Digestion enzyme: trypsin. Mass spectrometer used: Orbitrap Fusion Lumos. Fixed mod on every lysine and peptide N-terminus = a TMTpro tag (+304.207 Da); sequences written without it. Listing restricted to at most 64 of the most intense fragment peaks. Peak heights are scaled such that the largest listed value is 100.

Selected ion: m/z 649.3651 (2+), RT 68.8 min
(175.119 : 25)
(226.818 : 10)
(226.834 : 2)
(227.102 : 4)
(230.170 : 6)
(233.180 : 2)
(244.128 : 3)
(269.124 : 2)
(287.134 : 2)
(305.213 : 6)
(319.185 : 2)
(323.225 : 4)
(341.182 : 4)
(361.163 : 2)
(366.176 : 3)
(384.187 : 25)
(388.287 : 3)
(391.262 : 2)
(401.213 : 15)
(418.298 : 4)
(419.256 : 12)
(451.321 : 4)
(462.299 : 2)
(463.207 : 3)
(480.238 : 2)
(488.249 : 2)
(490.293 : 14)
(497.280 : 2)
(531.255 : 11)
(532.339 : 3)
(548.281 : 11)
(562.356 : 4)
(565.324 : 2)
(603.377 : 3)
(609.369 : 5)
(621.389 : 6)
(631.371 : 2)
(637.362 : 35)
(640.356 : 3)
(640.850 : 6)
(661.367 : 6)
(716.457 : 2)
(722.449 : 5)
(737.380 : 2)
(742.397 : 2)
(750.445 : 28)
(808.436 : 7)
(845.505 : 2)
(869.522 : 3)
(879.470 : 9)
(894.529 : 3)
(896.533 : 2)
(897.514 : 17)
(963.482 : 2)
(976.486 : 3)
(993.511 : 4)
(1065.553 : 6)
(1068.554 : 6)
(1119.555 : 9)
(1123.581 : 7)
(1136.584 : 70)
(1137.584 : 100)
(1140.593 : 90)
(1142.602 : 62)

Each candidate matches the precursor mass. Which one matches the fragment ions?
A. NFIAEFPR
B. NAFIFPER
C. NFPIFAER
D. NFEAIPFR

B, which is NAFIFPER. Number of matched b and y ions: 5 for A, 11 for B, 3 for C and 3 for D.

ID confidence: 99%
Labelled peaks: 175.119: y1, 401.213: y3, 548.281: y4, 661.367: y5, 808.436: y6, 879.470: y7, 419.256: b1, 490.293: b2, 637.362: b3, 750.445: b4, 897.514: b5, 287.134: y2-17, 384.187: y3-17, 531.255: y4-17, 391.262: a1, 462.299: a2, 609.369: a3, 722.449: a4, 869.522: a5, 640.356: p-18^2, 640.850: p-17^2, 305.213: tag ion